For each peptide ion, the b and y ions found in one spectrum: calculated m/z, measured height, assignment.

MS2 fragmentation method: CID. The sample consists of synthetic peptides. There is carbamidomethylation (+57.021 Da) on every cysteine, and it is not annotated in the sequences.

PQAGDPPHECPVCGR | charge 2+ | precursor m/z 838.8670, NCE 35
(297.156 20) b3
(354.177 20) b4
(392.171 10) y3
(469.204 410) b5
(507.716 80) y8++
(556.242 10) y9++
(588.292 40) y5
(604.769 440) y10++
(690.793 10) y12++
(726.311 40) y13++
(748.323 70) y6
(790.341 10) y14++
(800.369 30) b8
(877.365 40) y7
(929.411 40) b9
(1014.424 30) y8
(1089.442 30) b10
(1111.477 30) y9
(1208.530 999) y10
(1451.615 10) y13

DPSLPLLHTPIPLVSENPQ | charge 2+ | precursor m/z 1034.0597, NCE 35
(358.172 80) y3
(413.203 20) b4
(487.215 10) y4
(574.247 180) y5
(623.340 80) b6
(641.364 60) b12++
(673.315 90) y6
(697.906 20) b13++
(736.424 40) b7
(747.440 70) b14++
(790.956 20) b15++
(827.962 270) y15++
(855.477 40) b16++
(873.483 60) b8
(883.452 989) y8
(884.504 529) y16++
(912.499 330) b17++
(928.020 50) y17++
(961.025 160) b18++
(974.531 120) b9
(976.546 150) y18++
(996.536 10) y9
(1071.583 20) b10
(1093.589 60) y10
(1184.667 999) b11
(1194.636 50) y11
(1281.720 40) b12
(1331.695 70) y12
(1394.804 150) b13
(1444.779 30) y13
(1493.873 480) b14
(1580.905 50) b15
(1654.916 130) y15
(1709.947 140) b16
(1823.990 310) b17

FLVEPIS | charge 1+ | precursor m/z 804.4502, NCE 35
(261.160 40) b2
(316.187 430) y3
(360.228 50) b3
(445.229 220) y4
(489.271 300) b4
(544.298 50) y5
(586.324 320) b5
(699.408 999) b6

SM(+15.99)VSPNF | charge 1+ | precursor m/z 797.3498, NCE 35
(235.075 10) b2
(280.129 30) y2
(334.143 20) b3
(377.182 999) y3
(421.175 220) b4
(464.214 240) y4
(518.228 60) b5
(563.282 110) y5
(632.271 230) b6

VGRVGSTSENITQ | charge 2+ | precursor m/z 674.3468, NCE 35
(248.124 330) y2
(313.198 40) b3
(329.188 30) b7++
(361.208 10) y3
(372.704 40) b8++
(412.267 40) b4
(469.288 60) b5
(475.251 40) y4
(494.246 120) b10++
(550.788 150) b11++
(556.320 60) b6
(596.302 110) y11++
(601.312 829) b12++
(604.294 70) y5
(624.813 60) y12++
(657.368 669) b7
(691.326 30) y6
(744.400 60) b8
(792.373 50) y7
(873.442 150) b9
(879.405 30) y8
(936.427 50) y9
(987.485 120) b10
(1035.495 50) y10
(1100.569 999) b11
(1201.617 569) b12

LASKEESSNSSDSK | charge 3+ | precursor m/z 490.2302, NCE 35
(185.128 110) b2
(234.145 140) y2
(319.143 30) y6++
(362.659 20) y7++
(373.190 30) b7++
(406.175 10) y8++
(416.706 40) b8++
(436.204 60) y4
(473.727 40) b9++
(517.243 30) b10++
(523.236 110) y5
(599.265 20) y11++
(618.273 140) b12++
(637.279 90) y6
(642.781 999) y12++
(658.341 30) b6
(661.789 10) b13++
(678.300 300) y13++
(724.311 20) y7
(745.373 30) b7
(832.405 20) b8

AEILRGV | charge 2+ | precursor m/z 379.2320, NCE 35
(175.108 20) y2
(201.087 519) b2
(279.192 80) y5++
(314.171 160) b3
(320.692 40) b6++
(331.209 90) y3
(343.713 20) y6++
(427.255 40) b4
(444.293 400) y4
(557.377 999) y5
(583.356 40) b5
(640.378 50) b6

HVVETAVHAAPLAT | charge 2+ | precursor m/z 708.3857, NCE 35
(237.135 100) b2
(336.203 20) b3
(401.239 320) y4
(437.233 40) b8++
(465.246 30) b4
(472.751 130) b9++
(508.270 260) b10++
(543.314 10) y6
(556.796 100) b11++
(566.293 20) b5
(590.322 20) y12++
(613.338 539) b12++
(637.330 40) b6
(639.856 50) y13++
(648.857 999) b13++
(680.373 90) y7
(736.399 110) b7
(779.441 60) y8
(850.478 30) y9
(873.458 80) b8
(944.495 130) b9
(951.526 50) y10
(1015.532 719) b10
(1080.568 70) y11
(1179.637 330) y12
(1225.669 10) b12
(1278.705 30) y13

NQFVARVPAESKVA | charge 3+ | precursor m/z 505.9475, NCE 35
(189.123 10) y2
(202.629 20) y4++
(243.109 200) b2
(351.195 110) y7++
(358.696 130) b6++
(390.177 130) b3
(400.729 30) y8++
(404.250 80) y4
(408.230 130) b7++
(456.756 60) b8++
(478.780 80) y9++
(489.246 120) b4
(492.275 50) b9++
(514.298 200) y10++
(533.293 20) y5
(556.796 10) b10++
(560.283 10) b5
(563.833 310) y11++
(600.312 20) b11++
(604.330 30) y6
(637.367 999) y12++
(664.359 40) b12++
(701.383 200) y7
(713.894 80) b13++
(716.384 20) b6
(800.451 10) y8
(815.452 40) b7